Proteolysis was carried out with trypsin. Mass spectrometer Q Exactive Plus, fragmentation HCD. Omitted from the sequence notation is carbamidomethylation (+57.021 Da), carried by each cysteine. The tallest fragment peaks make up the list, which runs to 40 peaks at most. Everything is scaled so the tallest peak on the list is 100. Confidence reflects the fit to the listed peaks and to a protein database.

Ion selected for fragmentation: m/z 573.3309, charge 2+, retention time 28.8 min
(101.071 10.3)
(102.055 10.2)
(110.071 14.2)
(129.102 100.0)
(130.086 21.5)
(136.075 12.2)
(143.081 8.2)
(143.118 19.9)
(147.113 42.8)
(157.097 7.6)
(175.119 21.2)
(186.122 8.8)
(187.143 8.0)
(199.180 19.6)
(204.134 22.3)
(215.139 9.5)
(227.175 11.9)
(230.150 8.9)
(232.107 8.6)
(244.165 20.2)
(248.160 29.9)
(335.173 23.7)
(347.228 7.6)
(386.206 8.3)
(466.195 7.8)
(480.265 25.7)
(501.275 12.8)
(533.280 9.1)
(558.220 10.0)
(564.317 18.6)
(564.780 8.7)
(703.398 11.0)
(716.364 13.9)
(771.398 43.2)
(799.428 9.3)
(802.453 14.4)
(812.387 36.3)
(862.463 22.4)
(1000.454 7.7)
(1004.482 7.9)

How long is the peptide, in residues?
11 residues.

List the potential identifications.
GGTKVENLVTK
Confidence: very strong

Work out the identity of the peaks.
immonium E 102.06; y1-H2O 129.10; y1-NH3 130.09; y1 147.11; y2-H2O 230.15; y2 248.16; y3 347.23; y6 703.40; b8 799.43

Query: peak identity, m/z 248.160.
m/z 248.160, ion y2, the last 2 residues (TK), charge 1+.